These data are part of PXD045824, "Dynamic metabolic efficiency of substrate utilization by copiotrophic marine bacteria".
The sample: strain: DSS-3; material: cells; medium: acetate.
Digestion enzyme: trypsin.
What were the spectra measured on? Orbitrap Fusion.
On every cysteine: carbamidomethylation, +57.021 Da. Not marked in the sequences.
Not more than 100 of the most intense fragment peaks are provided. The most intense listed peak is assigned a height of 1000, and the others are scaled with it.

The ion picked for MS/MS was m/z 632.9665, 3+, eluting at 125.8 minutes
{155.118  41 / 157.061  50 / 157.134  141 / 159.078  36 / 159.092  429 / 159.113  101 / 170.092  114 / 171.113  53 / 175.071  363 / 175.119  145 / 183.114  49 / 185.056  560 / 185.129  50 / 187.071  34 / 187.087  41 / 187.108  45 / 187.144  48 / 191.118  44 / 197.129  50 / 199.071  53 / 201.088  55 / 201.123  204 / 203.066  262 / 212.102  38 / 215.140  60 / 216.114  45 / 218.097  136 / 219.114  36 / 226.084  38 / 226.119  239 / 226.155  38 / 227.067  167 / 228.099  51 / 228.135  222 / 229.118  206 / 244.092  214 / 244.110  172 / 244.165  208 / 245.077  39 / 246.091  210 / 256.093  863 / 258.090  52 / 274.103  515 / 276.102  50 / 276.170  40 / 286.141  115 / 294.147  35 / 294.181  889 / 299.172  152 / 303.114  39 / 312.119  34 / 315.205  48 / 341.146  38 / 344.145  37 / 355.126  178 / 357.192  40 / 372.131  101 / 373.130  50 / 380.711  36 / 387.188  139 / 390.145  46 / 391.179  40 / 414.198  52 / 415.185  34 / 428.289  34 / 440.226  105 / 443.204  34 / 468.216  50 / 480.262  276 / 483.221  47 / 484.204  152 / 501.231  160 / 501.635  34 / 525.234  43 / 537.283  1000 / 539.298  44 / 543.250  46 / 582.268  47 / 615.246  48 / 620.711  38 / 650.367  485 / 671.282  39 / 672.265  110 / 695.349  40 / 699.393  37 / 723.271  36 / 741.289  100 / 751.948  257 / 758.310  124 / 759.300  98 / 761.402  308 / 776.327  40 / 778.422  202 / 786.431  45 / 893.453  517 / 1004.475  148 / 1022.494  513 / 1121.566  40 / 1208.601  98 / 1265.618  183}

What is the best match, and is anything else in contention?
* DSALNMGSVEDQLGWFK 0.99

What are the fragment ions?
157.134 is AL-CO internal, 159.078 is SA internal, 159.092 is imm W, 159.113 is SV-CO internal, 171.113 is LG internal, 175.071 is a2, 185.056 is b2-H2O, 185.129 is AL internal, 187.108 is SV internal, 201.123 is VE-CO internal, 203.066 is b2, 216.114 is GW-CO internal, 218.097 is NM-CO internal, 227.067 is ED-H2O internal, 228.135 is LN internal, 229.118 is VE internal, 244.092 is DQ internal, 244.110 is GW internal, 245.077 is ED internal, 246.091 is NM internal, 256.093 is b3-H2O, 258.090 is MGS-H2O internal, 274.103 is b3, 276.102 is MGS internal, 276.170 is y2-H2O, 294.181 is y2, 299.172 is ALN internal, 303.114 is NMG internal, 344.145 is VED internal, 357.192 is LGW internal, 387.188 is b4, 390.145 is NMGS internal, 391.179 is GWF internal, 414.198 is DQLG internal, 480.262 is y3, 483.221 is b5-H2O, 484.204 is b5-NH3, 501.231 is b5, 537.283 is y4, 615.246 is b6-NH3, 650.367 is y5, 671.282 is b7-H2O, 672.265 is b7-NH3, 758.310 is b8-H2O, 759.300 is b8-NH3, 761.402 is y6-NH3, 776.327 is b8, 778.422 is y6, 893.453 is y7, 1004.475 is y8-H2O, 1022.494 is y8, 1121.566 is y9, 1208.601 is y10, 1265.618 is y11

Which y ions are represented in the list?
y2, y3, y4, y5, y6, y7, y8, y9, y10 and y11.

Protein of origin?
Sulfonate ABC transporter, periplasmic sulfonate-binding protein (SPO3620, Q5LME3, Ruegeria pomeroyi), residues 299 to 315.

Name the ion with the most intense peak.
m/z 537.283 is y4: the last 4 residues (GWFK), charge 1+.

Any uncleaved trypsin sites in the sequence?
None present.